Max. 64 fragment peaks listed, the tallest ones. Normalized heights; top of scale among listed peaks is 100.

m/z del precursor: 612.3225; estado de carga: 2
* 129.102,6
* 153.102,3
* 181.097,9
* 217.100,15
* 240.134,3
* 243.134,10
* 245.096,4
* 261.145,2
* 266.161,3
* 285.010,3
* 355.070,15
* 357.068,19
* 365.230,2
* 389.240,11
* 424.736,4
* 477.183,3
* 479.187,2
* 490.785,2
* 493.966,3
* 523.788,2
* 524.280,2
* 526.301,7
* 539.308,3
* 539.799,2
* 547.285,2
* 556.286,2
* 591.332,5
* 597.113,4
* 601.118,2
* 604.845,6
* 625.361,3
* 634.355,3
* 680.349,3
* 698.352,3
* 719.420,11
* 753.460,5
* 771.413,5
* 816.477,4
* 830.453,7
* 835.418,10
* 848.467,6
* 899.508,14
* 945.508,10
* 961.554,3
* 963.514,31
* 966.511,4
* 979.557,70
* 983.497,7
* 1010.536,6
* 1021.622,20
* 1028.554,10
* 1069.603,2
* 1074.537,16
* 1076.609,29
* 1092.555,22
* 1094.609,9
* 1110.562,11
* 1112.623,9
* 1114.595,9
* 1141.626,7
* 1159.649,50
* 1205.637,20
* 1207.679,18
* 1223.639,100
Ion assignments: {"261.15": "y2+", "389.24": "y3+", "526.30": "y4+", "625.36": "y5+", "753.46": "y6+", "979.56": "y8+", "1076.61": "y9+", "245.10": "b2+", "698.35": "b6+", "835.42": "b7+", "963.51": "b8+", "1092.56": "b9+", "243.13": "y2-H2O+", "961.55": "y8-H2O+", "181.10": "b2-CH4SO+", "634.36": "b6-CH4SO+", "680.35": "b6-H2O+", "771.41": "b7-CH4SO+", "899.51": "b8-CH4SO+", "945.51": "b8-H2O+", "1028.55": "b9-CH4SO+", "1074.54": "b9-H2O+", "217.10": "a2+", "1223.64": "prec+", "365.23": "KVH internal", "719.42": "PEKVHK internal"}
Call: M[Oxidation]PPEKVHKEL
Conf.: probable
Mods: oxidation on M1; Error: -6.2 ppm; Backbone bonds with an ion: 8 of 9; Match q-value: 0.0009; Source protein: MKI67 FHA domain-interacting nucleolar phosphoprotein (NIFK, Q9BYG3); Location: 121-130; Taxon: Homo sapiens; Precursor neutral mass: 1222.630 Da; Order not fixed by the main ion series: P3-E4

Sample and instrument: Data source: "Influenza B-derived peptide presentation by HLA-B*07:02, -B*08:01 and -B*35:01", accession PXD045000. Organism: Homo sapiens. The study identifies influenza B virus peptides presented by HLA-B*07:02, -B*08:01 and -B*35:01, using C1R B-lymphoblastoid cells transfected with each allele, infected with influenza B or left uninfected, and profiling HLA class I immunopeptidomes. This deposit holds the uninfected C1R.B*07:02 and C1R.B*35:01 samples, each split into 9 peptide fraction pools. The samples were not digested with a protease. Acquired on Q Exactive.